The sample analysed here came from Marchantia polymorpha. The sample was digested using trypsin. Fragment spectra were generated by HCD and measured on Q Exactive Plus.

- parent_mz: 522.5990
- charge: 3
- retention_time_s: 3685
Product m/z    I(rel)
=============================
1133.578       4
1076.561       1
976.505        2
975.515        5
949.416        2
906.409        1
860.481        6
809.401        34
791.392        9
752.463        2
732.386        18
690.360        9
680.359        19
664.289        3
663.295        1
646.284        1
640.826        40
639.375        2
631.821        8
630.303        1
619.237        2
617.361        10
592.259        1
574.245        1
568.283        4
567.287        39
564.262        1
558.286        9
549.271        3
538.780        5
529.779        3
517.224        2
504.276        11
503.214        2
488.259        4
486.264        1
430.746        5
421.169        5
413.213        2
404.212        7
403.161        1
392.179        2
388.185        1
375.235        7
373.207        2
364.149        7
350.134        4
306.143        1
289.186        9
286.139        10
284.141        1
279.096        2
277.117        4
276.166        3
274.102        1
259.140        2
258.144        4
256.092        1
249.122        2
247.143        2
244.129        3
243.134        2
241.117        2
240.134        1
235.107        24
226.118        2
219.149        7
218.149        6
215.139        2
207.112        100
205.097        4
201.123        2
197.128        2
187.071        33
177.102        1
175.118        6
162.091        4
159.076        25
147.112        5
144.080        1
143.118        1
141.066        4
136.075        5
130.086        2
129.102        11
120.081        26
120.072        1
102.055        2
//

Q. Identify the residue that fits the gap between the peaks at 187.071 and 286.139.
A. The distance between the peaks is 99.068, which fits the residue mass of valine (V), 99.068.

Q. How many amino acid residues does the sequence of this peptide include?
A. It has 14 residues.

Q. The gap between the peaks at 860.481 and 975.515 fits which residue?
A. That is a gap of 115.034, so it matches aspartate (D) (residue mass 115.027).

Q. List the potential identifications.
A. DAVFGTDKDIEVTR
ID confidence: very strong
Lower-ranked matches: n/a

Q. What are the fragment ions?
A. 102.055 E immonium; 120.081 F immonium; 159.076 a2; 175.118 y1; 177.102 internal-FG-CO; 187.071 b2; 201.123 internal-VT; 205.097 internal-FG; 215.139 internal-IE-CO; 219.149 internal-VF-CO; 243.134 internal-IE; 244.129 y4-NH3++; 247.143 internal-VF; 256.092 internal-GTD-H2O; 258.144 a3; 259.140 y2-NH3; 274.102 internal-GTD; 276.166 y2; 286.139 b3; 306.143 internal-FGT; 375.235 y3; 421.169 internal-FGTD; 430.746 y7++; 486.264 y4-H2O; 488.259 y8++; 504.276 y4; 529.779 y9-H2O++; 538.780 y9++; 558.286 y10-H2O++; 567.287 y10++; 617.361 y5; 631.821 y11-H2O++; 640.826 y11++; 690.360 y12++; 732.386 y6; 860.481 y7; 949.416 b9; 975.515 y8; 1076.561 y9; 1133.578 y10

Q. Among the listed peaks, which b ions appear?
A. b2, b3 and b9.

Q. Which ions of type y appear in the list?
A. y1, y2, y3, y4, y5, y6, y7, y8, y9, y10, y11 and y12.

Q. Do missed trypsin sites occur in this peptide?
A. No cut occurred after K8, so the count is 1.

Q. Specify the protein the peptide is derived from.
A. Uncharacterized protein (Mp_4g23570, A0AAF6BD09), residues 210 to 223; it is shared, with other genes numbering 1.